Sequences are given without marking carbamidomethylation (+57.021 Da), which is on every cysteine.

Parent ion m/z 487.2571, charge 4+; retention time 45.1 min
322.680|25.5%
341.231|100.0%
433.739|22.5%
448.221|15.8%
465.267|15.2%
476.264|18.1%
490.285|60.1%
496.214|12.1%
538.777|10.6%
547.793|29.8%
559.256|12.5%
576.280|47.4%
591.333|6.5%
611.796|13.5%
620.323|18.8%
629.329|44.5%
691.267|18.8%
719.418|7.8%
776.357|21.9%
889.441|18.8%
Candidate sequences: none found
Neutral mass: 1944.999 Da

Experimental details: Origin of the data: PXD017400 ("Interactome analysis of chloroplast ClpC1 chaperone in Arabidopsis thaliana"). The biological source of the sample is Arabidopsis thaliana. Sample conditions: material: rosette leaf, StrepTactin affinity eluate. Proteins were subjected to digestion with trypsin. Note that the instrument was Q Exactive.